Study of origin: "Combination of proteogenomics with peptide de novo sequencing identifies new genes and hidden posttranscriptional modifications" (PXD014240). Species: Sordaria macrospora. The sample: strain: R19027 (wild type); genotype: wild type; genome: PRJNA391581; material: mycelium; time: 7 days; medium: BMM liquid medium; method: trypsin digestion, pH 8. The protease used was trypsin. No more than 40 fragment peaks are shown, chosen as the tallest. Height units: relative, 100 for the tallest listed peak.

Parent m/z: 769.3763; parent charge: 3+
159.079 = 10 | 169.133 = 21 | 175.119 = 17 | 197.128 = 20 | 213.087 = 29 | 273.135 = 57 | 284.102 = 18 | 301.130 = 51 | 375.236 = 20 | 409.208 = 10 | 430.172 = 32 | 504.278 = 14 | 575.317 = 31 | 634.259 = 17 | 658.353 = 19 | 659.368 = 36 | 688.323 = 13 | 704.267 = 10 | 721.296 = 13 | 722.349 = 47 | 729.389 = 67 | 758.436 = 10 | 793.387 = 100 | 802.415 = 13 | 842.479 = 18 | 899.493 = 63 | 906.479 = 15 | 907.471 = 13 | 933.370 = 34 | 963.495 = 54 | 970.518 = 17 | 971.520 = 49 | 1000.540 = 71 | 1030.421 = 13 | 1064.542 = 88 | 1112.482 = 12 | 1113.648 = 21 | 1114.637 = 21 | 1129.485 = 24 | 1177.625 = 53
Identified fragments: y1 175.12 | y3 375.24 | y4 504.28 | y5 575.32 | y6 722.35 | y7 793.39 | y8 906.48 | y9 963.50 | y10 1064.54 | y11 1177.63 | b2 301.13 | b3 430.17 | b5 634.26 | b6 721.30 | b8 933.37 | b9 1030.42 | b10 1129.49 | y6-CH4SO 658.35 | y7-CH4SO 729.39 | y8-CH4SO 842.48 | y9-CH4SO 899.49 | y10-CH4SO 1000.54 | b2-NH3 284.10 | b6-NH3 704.27 | b10-NH3 1112.48 | a2 273.14 | PV-CO internal 169.13 | PV internal 197.13 | PD internal 213.09 | PDPV internal 409.21
Likeliest peptide: NWEGFSPDPVLTGIAM[Oxidation]AETVR (99%)
Mods: oxidation on M16
Formula: C102H156N26O33S
Precursor mass error: +0.9 ppm
From protein: Beta-glucosidase cel3A (SMACR_04515, A0A8S8ZR20)
Protein's organism: Sordaria macrospora
Observed mass: 2305.107 Da